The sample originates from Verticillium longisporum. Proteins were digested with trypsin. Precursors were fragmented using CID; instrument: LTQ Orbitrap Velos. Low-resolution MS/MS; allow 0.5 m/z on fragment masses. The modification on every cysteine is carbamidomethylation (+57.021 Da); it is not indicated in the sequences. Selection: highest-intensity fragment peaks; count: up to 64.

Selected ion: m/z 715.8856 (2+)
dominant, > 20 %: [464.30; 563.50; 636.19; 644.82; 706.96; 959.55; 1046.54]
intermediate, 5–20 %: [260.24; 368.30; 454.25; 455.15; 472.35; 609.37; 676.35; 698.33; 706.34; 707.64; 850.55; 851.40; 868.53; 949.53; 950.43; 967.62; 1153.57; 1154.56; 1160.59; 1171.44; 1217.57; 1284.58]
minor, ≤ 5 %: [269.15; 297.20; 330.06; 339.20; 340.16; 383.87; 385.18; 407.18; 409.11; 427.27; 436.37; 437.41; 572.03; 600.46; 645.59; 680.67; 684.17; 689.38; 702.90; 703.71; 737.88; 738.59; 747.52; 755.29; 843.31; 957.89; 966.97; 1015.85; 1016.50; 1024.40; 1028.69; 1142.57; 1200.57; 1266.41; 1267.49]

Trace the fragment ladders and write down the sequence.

Neutral mass 1429.757 Da (precursor m/z 715.8856, 2+).

Series: y; read from: C-terminus; start: water plus a proton (19.018):
y2 260.24: +241.22 = a gap that could be K/Q + L/I
y3 407.18: +146.94 = F
y4 464.30: +57.12 = G
y5 563.50: +99.20 = V
y6 676.35: +112.85 = L/I
y7 747.52: +71.17 = A
y9 959.55: +212.03 = a gap that could be D + P, or L/I + V
y10 1046.54: +86.99 = S
y11 1160.59: +114.05 = N
y12 1217.57: +56.98 = G
Gap from the last y ion to MH+: 213.19 = a gap that could be G + R, or N + V

Here is the b series, read from the N-terminus and starting from a proton (1.007):
b 385.18: +384.17 = residues not identified by this step
b 472.35: +87.17 = S
b 684.17: +211.82 = a gap that could be D + P, or L/I + V
b 755.29: +71.12 = A
b 868.53: +113.24 = L/I
b 967.62: +99.09 = V
b 1024.40: +56.78 = G
b 1171.44: +147.04 = F
b 1284.58: +113.14 = L/I
Subtracting water and the last b ion from MH+: 128.17 = K/Q

Partial sequence: <213.19>GNS<211.82>ALVGFL(K/Q). I and L are not distinguished.

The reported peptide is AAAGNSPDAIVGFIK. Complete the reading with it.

AAA accounts for the 213.19 gap (calc. 213.111).
PD accounts for the 211.82 gap (calc. 212.080).
Total: 1429.757 Da calculated, 1429.757 Da from the precursor.

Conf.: firm
Fragment annotation:
mz,ion
260.24,y2 +IK
407.18,y3 +F
464.30,y4 +G
563.50,y5 +V
676.35,y6 +I
747.52,y7 +A
959.55,y9 +PD
1046.54,y10 +S
1160.59,y11 +N
1217.57,y12 +G
609.37,y12++
644.82,y13++ +A
385.18,b5
472.35,b6 +S
684.17,b8 +PD
755.29,b9 +A
868.53,b10 +I
967.62,b11 +V
1024.40,b12 +G
1171.44,b13 +F
1284.58,b14 +I
1028.69,y10-H2O
1142.57,y11-H2O
1200.57,y12-NH3
368.30,b5-NH3
454.25,b6-H2O
455.15,b6-NH3
851.40,b10-NH3
949.53,b11-H2O
1153.57,b13-H2O
1154.56,b13-NH3
706.96,prec-H2O++